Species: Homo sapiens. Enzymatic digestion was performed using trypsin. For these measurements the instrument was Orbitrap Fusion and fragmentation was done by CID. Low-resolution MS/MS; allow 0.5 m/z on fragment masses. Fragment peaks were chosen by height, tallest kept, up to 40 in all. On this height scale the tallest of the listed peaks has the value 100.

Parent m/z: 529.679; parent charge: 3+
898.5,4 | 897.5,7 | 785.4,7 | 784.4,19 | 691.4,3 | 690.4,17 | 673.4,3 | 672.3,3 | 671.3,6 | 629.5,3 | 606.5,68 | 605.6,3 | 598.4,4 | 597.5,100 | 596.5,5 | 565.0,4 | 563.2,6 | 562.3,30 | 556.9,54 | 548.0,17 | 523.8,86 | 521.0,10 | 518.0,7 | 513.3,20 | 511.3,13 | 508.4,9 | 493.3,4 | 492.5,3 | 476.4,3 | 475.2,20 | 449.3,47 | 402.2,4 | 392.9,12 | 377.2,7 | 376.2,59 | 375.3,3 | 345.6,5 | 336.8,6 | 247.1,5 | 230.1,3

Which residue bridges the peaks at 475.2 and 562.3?
Subtraction gives 87.1, which matches the residue mass of serine (S) (87.0).

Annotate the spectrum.
y1 +K(+229.16) (376.2), y2 +V (475.2), y3 +S (562.3), y4 +Q (690.4), y5^2+ +I (402.2), b5 (671.3), b6 +L (784.4), b6^2+ (392.9), b7 +I (897.5), b7^2+ (449.3), b8^2+ +Q (513.3), b9^2+ +S (556.9), b10^2+ +V (606.5), b9-18^2+ (548.0), b10-18^2+ (597.5), p-18^3+ (523.8), y1 M+1 (377.2), y2 M+1 (476.4), y3 M+1 (563.2), y4 M+1 (691.4)

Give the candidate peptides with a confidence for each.
(+229.16)-TIVGALIQSVK(+229.16), high

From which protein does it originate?
Sodium channel protein type 3 subunit alpha (SCN3A, Q9NY46), residues 235 to 245 (not unique: other genes encoding it, 6).

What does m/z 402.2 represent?
Peak m/z 402.2 -> y5^2+: the last 5 residues (IQSVK), charge 2+.

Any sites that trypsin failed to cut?
No site was missed.